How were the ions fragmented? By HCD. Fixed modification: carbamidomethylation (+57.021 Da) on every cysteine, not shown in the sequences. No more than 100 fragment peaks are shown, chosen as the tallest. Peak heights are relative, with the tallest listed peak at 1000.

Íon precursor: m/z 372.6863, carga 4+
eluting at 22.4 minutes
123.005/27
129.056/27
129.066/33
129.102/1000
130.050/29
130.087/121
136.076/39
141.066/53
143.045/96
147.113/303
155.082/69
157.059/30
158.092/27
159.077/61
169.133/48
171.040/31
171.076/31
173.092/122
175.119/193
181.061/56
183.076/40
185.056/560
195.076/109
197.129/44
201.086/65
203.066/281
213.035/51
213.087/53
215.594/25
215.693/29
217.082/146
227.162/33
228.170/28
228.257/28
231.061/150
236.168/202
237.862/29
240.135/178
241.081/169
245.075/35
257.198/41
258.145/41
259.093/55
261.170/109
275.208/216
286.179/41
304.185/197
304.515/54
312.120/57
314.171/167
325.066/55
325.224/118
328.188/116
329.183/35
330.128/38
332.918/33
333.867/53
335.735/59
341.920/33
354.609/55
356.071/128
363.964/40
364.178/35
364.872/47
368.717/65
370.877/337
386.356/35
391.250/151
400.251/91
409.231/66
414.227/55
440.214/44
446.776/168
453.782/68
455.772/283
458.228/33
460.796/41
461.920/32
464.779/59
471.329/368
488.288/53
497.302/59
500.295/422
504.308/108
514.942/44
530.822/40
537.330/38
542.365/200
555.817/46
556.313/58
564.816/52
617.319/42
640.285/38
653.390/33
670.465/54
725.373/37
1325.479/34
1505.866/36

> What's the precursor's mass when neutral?
Using (m/z − 1.00728) × 4, the mass is 1486.716 Da.

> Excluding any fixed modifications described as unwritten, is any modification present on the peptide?
No, there is none to report.

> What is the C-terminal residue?
K (lysine).

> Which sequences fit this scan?
DDEEAEEKAPVKK
Estimated probability: 99%

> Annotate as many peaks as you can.
y1+ = 147.113, y2+ = 275.208, y4+ = 471.329, y4++ = 236.168, y5+ = 542.365, y6+ = 670.465, y6++ = 335.735, y7++ = 400.251, y8++ = 464.779, y9++ = 500.295, y9+++ = 333.867, y10++ = 564.816, b2+ = 231.061, y1-H2O+ = 129.102, y1-NH3+ = 130.087, y2-H2O+ = 257.198, y7-H2O++ = 391.250, y8-H2O++ = 455.772, y10-H2O++ = 555.817, a2+ = 203.066, internal EEA-H2O = 312.120, internal PVK = 325.224, internal EKA = 329.183, internal EEA = 330.128

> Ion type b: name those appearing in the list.
b2.

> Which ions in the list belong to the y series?
y1, y2, y4, y5, y6, y7, y8, y9 and y10.

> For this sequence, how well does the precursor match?
Calculated m/z 372.6861 implies an error of +0.7 ppm.